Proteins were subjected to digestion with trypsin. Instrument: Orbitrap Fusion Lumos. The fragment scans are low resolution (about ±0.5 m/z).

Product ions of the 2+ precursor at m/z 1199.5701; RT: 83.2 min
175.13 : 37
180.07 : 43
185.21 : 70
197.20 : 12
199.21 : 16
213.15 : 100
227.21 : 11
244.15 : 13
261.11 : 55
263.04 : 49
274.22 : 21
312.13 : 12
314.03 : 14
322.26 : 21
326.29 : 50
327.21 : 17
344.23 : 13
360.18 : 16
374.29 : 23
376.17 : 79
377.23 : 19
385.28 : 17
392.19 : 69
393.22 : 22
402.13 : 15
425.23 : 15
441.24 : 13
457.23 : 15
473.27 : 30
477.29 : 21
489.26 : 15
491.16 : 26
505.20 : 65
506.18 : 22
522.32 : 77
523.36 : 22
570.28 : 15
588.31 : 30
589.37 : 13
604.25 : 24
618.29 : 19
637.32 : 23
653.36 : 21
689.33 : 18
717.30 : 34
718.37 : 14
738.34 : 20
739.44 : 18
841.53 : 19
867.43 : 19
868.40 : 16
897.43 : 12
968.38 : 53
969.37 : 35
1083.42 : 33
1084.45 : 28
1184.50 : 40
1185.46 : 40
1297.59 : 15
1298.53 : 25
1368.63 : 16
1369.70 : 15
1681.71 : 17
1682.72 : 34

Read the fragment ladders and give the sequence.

Neutral precursor mass: 2397.126 Da, from m/z 1199.5701 at charge 2+.

y ladder as read from the C-terminus, with water plus a proton (19.018) as the base:
y1 175.13: +156.11 = R
y2 322.26: +147.13 = F
y4 522.32: +200.06 = a gap consistent with A + E, or L/I + S, or T + V
y5 637.32: +115.00 = D
y6 738.34: +101.02 = T
y7 867.43: +129.09 = E
y8 968.38: +100.95 = T
y9 1083.42: +115.04 = D
y10 1184.50: +101.08 = T
y11 1297.59: +113.09 = L/I
y12 1368.63: +71.04 = A
y 1681.71: +313.08 = residues left unassigned
Last y ion to whole peptide (MH+): 716.42 = residues left unassigned

In the b series, reading runs from the N-terminus and begins at a proton (1.007):
b2 213.15: +212.14 = a gap consistent with D + P, or L/I + V
b3 326.29: +113.14 = L/I
b4 473.27: +146.98 = maybe F, or M(+15.99)
b5 588.31: +115.04 = D
b6 717.30: +128.99 = E

Partial sequence: <212.14>L<146.98>DE<313.08>ALTDTETD<200.06>FR. Read L as L or I.

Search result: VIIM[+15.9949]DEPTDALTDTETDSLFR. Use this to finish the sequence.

212.14: VI, 212.152 by calculation
146.98: M[+15.9949], 147.035 by calculation
313.08: PTD, 313.127 by calculation
200.06: SL, 200.116 by calculation
The whole peptide comes to 2397.126 Da, against 2397.126 measured.

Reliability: 99%
Ion assignments: y1 175.13 | y2 322.26 | y4 522.32 | y5 637.32 | y6 738.34 | y7 867.43 | y8 968.38 | y9 1083.42 | y10 1184.50 | y11 1297.59 | y12 1368.63 | y15 1681.71 | y15++ 841.53 | b2 213.15 | b3 326.29 | b4 473.27 | b5 588.31 | b6 717.30 | b5-H2O 570.28 | b8-H2O 897.43 | a2 185.21 | a6 689.33 | y4 isotope 523.36 | b5 isotope 589.37 | b6 isotope 718.37 | y8 isotope 969.37 | y9 isotope 1084.45 | y12 isotope 1369.70